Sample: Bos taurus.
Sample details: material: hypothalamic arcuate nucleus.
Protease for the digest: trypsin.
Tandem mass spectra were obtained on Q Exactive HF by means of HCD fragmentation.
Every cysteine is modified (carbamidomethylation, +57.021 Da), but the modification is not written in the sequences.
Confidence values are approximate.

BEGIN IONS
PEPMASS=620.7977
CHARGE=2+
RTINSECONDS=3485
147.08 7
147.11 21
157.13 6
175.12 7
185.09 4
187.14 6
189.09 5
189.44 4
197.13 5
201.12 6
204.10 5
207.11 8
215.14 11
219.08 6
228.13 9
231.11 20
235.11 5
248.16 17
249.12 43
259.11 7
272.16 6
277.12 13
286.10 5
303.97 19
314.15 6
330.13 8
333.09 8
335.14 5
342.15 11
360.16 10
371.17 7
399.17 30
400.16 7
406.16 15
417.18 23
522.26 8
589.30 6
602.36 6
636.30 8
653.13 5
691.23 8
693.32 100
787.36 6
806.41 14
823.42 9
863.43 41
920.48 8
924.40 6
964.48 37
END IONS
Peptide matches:
1) EFTGLGN[Deamidated]CITK (favoured, 75%)
Assignments: 147.11 (y1+ +K) | 248.16 (y2+ +T) | 636.30 (y5+ +N[Deamidated]CI) | 693.32 (y6+ +G) | 806.41 (y7+ +L) | 863.43 (y8+ +G) | 964.48 (y9+ +T) | 277.12 (b2+ +EF) | 259.11 (b2-H2O+) | 360.16 (b3-H2O+) | 417.18 (b4-H2O+) | 249.12 (a2+) | 187.14 (IT-CO internal) | 197.13 (IT-H2O internal) | 215.14 (IT internal) | 228.13 (GLG internal) | 272.16 (TGL internal) | 333.09 (GN[Deamidated]C internal)